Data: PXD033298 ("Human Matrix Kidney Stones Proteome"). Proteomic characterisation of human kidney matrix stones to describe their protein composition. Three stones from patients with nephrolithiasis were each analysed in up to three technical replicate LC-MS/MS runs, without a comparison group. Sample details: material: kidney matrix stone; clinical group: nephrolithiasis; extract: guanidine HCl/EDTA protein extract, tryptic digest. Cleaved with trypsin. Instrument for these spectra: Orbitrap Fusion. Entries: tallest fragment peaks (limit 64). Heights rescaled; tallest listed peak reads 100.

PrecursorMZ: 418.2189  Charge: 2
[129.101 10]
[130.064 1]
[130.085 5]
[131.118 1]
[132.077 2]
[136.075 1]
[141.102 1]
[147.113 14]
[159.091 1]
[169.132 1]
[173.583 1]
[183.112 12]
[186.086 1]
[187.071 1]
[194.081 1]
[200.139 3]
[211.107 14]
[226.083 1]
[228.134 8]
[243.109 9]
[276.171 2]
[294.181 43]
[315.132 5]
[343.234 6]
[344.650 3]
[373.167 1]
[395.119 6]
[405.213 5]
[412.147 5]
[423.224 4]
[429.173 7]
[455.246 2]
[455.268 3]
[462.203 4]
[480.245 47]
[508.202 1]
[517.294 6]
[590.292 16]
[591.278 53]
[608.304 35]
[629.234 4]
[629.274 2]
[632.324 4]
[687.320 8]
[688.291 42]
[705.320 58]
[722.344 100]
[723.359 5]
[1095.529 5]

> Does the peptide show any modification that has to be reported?
No, nothing to report.

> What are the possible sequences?
* LNQGEFK (near certain)

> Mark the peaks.
129.101 y1-H2O, 130.085 y1-NH3, 147.113 y1, 186.086 int QG, 187.071 int GE, 200.139 a2, 211.107 b2-NH3, 228.134 b2, 243.109 int NQ, 276.171 y2-H2O, 294.181 y2, 315.132 int QGE, 405.213 y3-H2O, 423.224 y3, 429.173 int NQGE, 480.245 y4, 590.292 y5-H2O, 591.278 y5-NH3, 608.304 y5, 705.320 y6-NH3, 722.344 y6

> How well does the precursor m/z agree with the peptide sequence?
Calculated m/z 418.2191 implies an error of -0.4 ppm.

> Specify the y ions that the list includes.
y1, y2, y3, y4, y5 and y6.

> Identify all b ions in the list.
b2.